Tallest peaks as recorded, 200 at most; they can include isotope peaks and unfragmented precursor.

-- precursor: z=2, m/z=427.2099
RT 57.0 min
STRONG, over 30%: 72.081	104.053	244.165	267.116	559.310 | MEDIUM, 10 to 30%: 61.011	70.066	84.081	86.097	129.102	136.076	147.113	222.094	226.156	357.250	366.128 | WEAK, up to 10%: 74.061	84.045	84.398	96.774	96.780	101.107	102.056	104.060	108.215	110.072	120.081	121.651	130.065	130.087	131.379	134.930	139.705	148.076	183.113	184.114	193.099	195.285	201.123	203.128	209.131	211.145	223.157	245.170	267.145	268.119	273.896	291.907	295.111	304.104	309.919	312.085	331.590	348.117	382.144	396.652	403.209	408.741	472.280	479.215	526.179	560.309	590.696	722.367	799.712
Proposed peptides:
1. MYSDLPK 0.99
Molecular formula: C38H60N8O12S | Precursor mass error: +0.1 ppm | Intensity explained: 73% | Backbone bonds with an ion: 6 of 6 | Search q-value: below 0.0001 | From protein: Bifunctional protein GlmU (glmU, P0ACC8) | Location: 19-25 | Protein's organism: Escherichia coli
Fragment annotation: 70.066 [P immonium]; 84.081 [K-NH3 immonium]; 86.097 [L/I immonium]; 101.107 [K immonium]; 104.053 [M immonium]; 129.102 [y(1)-H2O]; 130.087 [y(1)-NH3]; 136.076 [Y immonium]; 147.113 [y(1)]; 211.145 [LP internal]; 226.156 [y(2)-H2O]; 244.165 [y(2)]; 245.170 [y(2) 13C]; 267.116 [a(2)]; 268.119 [a(2) 13C]; 295.111 [b(2)]; 348.117 [YSD-H2O internal]; 357.250 [y(3)]; 366.128 [YSD internal]; 382.144 [b(3)]; 472.280 [y(4)]; 479.215 [YSDL internal]; 559.310 [y(5)]; 560.309 [y(5) 13C]; 722.367 [y(6)]

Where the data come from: The study's record names Escherichia coli and Bacillus subtilis subsp. subtilis 6051-HGW. Recorded for this sample: strain: K12; material: cells; medium: M9 minimal medium with glucose; treatment: glucose-2-13C labeling; dose: 0% 13C2 glucose (natural abundance). For digestion, trypsin was used. Instrument = Q Exactive Plus; fragmentation = HCD.